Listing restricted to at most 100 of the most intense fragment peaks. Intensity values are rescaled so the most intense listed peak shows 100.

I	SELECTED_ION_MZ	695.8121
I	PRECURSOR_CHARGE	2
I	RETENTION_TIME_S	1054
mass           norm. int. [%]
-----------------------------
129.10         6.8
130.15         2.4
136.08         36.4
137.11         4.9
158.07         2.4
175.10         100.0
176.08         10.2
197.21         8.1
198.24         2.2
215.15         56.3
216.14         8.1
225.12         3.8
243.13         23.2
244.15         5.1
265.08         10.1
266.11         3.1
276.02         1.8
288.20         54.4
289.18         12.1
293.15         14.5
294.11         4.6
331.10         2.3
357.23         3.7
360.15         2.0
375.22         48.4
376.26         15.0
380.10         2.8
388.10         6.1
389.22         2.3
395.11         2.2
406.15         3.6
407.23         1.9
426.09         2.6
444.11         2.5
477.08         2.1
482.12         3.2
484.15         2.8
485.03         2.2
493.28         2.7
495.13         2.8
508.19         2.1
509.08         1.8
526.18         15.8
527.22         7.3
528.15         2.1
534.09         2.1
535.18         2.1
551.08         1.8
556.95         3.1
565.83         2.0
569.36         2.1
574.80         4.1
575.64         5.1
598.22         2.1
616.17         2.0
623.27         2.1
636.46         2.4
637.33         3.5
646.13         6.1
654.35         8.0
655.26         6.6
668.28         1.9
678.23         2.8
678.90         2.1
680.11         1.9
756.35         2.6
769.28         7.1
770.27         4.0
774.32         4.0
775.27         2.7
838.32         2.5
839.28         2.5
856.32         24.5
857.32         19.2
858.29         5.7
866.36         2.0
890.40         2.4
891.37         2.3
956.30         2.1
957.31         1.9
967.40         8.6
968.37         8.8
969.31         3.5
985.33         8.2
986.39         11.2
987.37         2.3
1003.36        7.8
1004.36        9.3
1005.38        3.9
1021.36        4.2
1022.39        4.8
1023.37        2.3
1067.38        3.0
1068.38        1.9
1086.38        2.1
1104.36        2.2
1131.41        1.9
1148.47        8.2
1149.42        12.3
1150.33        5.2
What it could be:
  EIYESDKC(triox)SIR	90%
Modifications: trioxidation on C8; Formula: C56H91N15O24S; Error: +1.0 ppm; Matched intensity: 61%; Backbone bonds with an ion: 9 of 10; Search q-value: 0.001; Organism: Homo sapiens; Observed mass: 1389.610 Da
Fragment ions:
175.10 y1
215.15 a2
288.20 y2
375.22 y3
136.08 imm Y
856.32 y7
243.13 b2
526.18 y4
376.26 y3 M+1
968.37 y8-NH3
967.40 y8-H2O
985.33 y8
1148.47 y9
654.35 y5
527.22 y4 M+1
769.28 y6
388.10 b3-H2O
770.27 y6 M+1
225.12 b2-H2O
357.23 y3-H2O
406.15 b3
637.33 y5-NH3
969.31 y8-NH3 M+1
838.32 y7-H2O
158.07 y1-NH3
508.19 y4-H2O
1086.38 b9-NH3
1131.41 y9-NH3

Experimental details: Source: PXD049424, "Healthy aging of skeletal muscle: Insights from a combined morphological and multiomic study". The material is from Homo sapiens. Experimental condition: material: skeletal muscle biopsy; clinical group: healthy (no neuromuscular disorder); extract: whole tissue protein lysate, tryptic digest. The digest was prepared with trypsin. Fragmentation: HCD; instrument: Orbitrap Fusion Lumos. Fragments were measured at unit resolution, so match them within 0.5 m/z.